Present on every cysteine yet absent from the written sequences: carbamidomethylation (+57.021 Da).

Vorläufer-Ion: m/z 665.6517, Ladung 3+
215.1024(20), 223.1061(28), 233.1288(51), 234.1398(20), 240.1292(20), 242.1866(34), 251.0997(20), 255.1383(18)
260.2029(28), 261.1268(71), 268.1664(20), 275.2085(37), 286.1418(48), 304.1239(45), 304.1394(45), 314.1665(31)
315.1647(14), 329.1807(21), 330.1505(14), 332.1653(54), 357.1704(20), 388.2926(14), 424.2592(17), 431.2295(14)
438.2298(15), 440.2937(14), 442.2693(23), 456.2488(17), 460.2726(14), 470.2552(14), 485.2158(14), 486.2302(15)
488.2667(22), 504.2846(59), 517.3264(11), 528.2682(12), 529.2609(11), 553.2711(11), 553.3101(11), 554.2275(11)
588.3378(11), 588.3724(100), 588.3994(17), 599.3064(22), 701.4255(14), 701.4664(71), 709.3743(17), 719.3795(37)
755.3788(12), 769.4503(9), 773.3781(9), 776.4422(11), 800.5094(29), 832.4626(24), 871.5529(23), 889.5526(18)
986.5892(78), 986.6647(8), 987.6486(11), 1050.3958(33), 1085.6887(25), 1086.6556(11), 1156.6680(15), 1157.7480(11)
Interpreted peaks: 260.2029 y2, 504.2846 y4, 719.3795 y6, 832.4626 y7, 251.0997 b2, 485.2158 b4, 1050.3958 b9, 242.1866 y2-H2O, 440.2937 y4-CH4SO, 554.2275 b5-H2O, 223.1061 a2
ID: SYFSSFTDDIISQPM[Oxidation]LK
Certainty: probable, 90%
Elemental formula: C90H135N19O30S
Monoisotopic mass: 1993.9343 Da
Mass error: -0.5 ppm
Neutral mass: 1993.933 Da
Order not shown by the fragments: S1-Y2, F3-S4, S5-D9, S12-Q13, P14-M15, L16-K17

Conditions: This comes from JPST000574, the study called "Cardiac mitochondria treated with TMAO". Sample: Mus musculus. The digest was prepared with trypsin. Analysis was carried out on TripleTOF 5600.